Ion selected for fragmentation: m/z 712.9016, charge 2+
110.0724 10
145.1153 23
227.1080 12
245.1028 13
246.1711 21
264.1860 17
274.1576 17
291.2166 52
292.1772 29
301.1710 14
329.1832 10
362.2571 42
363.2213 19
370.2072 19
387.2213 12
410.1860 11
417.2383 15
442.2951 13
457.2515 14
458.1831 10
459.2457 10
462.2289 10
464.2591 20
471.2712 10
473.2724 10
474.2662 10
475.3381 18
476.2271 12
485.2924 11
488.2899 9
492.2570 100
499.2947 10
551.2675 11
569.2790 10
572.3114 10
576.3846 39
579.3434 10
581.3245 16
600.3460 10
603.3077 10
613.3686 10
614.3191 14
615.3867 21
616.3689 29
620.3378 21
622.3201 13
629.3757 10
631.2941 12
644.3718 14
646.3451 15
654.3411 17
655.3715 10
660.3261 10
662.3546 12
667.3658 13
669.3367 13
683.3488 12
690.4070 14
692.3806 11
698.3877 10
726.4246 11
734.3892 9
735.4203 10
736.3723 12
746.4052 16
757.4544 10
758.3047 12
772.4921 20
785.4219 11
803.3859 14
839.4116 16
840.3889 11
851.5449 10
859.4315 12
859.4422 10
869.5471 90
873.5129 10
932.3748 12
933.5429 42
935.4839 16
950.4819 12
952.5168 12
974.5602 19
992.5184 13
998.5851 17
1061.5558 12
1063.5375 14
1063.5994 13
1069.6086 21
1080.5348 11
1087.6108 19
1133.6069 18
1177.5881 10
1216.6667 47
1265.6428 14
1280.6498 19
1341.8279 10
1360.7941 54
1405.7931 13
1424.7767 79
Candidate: [+144.1021]-FAEPM[+15.9949]ITLAK[+144.1021] 0.99
Modifications: an iTRAQ 4-plex tag on the N-terminus, oxidation on M5 and an iTRAQ 4-plex tag on K10; Elemental formula: C60[13C]6H109N13[15N]2O17S; Theoretical neutral mass: 1423.7989 Da; Mass error: -7.2 ppm; Explained intensity: 22%; Bonds covered: 7 of 9; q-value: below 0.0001; Taxon: Acidithiobacillus ferrooxidans
What each peak is:
y1 291.2166
y2 362.2571
y3 475.3381
y4 576.3846
y7 933.5429
b1 292.1772
b2 363.2213
b3 492.2570
b7 950.4819
a1 264.1860
a3 464.2591
internal PM[+15.9949]ITL 572.3114

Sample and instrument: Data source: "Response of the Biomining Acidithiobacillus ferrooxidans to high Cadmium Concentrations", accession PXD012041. The origin of the sample is Acidithiobacillus ferrooxidans ATCC 53993. Recorded for this sample: strain: ATCC 53993; material: cells; itraq mix: control (114), adapted to 100 mM CdSO4 (115), 60 min shock in 75 mM CdSO4 (116). Enzymatic digestion was performed using trypsin. Acquired on TripleTOF 5600.